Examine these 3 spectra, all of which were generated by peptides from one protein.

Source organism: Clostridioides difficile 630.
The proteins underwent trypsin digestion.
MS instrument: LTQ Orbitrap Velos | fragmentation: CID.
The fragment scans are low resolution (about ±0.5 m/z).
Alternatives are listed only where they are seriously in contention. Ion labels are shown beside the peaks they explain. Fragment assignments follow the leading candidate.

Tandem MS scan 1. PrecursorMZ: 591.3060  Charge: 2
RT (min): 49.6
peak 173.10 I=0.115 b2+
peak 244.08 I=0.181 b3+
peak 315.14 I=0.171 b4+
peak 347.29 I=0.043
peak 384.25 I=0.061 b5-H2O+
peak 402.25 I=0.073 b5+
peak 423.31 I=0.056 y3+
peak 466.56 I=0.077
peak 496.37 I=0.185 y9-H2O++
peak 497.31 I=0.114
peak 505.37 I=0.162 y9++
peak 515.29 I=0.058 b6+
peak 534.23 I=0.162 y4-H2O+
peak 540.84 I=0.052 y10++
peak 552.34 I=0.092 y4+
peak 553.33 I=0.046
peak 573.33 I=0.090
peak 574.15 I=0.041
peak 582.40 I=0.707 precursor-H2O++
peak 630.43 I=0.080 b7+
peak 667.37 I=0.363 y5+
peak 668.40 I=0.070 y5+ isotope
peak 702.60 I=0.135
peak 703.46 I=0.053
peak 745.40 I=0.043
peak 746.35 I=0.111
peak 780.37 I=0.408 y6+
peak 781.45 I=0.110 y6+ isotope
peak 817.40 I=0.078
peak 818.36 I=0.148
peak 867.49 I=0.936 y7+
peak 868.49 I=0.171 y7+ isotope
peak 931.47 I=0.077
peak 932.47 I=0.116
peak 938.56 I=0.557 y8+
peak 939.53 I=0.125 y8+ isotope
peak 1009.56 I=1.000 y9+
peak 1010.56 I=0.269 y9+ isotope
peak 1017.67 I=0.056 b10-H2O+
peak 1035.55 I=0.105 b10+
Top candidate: TAAASIDEYLK
Match probability: 99%

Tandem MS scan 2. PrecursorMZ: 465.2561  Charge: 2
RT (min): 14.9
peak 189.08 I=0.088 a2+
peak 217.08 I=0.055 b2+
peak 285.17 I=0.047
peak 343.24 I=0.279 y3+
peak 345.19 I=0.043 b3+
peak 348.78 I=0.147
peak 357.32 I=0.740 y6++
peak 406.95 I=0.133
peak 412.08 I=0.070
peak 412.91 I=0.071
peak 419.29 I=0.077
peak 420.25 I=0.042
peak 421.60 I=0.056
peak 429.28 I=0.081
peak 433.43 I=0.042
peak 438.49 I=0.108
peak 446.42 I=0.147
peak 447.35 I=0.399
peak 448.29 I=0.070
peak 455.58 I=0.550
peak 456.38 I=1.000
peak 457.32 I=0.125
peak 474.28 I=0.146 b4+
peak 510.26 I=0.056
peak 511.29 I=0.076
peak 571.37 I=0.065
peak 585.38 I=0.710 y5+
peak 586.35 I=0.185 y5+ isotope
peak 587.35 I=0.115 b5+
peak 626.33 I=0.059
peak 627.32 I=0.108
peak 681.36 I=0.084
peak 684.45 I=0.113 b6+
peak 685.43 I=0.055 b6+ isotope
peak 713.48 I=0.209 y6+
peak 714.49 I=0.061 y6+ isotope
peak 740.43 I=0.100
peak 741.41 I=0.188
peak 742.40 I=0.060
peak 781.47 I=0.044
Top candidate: SEKELPAR
Match probability: 99%

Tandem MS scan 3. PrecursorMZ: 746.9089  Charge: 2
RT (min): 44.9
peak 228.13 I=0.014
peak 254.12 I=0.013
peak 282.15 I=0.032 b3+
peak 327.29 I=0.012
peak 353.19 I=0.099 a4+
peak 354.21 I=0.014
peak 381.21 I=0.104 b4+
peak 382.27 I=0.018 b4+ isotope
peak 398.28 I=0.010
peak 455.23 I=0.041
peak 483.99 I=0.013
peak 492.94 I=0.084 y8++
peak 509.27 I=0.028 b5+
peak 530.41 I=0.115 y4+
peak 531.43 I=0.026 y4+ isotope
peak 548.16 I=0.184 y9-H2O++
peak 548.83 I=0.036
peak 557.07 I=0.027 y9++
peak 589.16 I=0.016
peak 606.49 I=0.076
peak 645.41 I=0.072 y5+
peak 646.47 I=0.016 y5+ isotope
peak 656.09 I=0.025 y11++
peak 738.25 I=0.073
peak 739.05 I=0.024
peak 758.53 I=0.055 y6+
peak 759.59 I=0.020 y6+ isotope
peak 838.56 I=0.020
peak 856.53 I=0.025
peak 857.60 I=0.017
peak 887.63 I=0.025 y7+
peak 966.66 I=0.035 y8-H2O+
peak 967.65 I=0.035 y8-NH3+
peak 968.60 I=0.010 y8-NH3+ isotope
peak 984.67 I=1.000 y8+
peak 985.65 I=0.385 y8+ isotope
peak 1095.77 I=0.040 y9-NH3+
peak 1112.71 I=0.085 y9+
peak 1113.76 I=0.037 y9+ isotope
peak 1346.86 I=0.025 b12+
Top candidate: [-17.0265]-QAVVQPEIDNIRK
Match probability: 99%

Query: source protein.
Glutamate synthase (aspB1, Q18C58).

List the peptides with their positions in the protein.
QAVVQPEIDNIRK (190-202), SEKELPAR (313-320), TAAASIDEYLK (449-459).

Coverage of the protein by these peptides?
Coverage: 32 of 464 residues, 7%.